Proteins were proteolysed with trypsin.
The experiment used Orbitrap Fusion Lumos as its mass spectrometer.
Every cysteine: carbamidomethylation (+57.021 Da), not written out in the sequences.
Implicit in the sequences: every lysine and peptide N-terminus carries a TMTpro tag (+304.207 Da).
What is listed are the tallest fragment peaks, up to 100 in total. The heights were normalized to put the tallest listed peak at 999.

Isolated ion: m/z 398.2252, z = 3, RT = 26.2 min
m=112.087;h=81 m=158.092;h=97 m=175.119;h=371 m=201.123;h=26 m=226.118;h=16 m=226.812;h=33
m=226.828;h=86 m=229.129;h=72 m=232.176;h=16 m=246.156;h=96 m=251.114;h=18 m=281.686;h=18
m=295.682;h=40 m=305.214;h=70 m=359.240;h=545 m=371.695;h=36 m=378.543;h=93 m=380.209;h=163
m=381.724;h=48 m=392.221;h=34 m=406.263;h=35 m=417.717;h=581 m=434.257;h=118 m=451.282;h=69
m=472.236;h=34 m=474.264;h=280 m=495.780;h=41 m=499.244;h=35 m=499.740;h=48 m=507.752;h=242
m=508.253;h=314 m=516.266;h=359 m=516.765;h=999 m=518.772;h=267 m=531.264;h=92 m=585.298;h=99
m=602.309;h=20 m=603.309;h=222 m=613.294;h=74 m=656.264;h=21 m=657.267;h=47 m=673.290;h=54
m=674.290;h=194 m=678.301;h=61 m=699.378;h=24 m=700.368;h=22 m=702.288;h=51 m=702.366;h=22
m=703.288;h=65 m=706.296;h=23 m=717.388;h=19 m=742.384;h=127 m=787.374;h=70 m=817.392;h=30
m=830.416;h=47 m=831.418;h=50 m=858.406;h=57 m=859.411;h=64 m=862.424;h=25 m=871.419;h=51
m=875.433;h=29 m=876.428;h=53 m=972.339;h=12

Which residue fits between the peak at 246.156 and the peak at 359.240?
Between the peaks lies a gap of 113.084, matching leucine or isoleucine (L/I), for which the residue mass is 113.084.

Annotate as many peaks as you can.
- y1 +R, 175.119
- y2 +A, 246.156
- y3 +L, 359.240
- y4 +D, 474.264
- y5 +E, 603.309
- y6++ +R, 380.209
- b1 +E, 434.257
- b2++ +R, 295.682
- b4++ +ED, 417.717
- y1-NH3, 158.092
- y2-NH3, 229.129
- y5-H2O, 585.298
- y6-NH3, 742.384
- y6-NH3++, 371.695
- b4-NH3, 817.392
- a1, 406.263
- prec-H2O+++, 392.221
- R-NH3 immonium, 112.087
- whole tag, 305.214

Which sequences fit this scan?
EREDLAR 99%

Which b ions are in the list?
b1, b2 and b4.

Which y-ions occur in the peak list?
y1, y2, y3, y4, y5 and y6.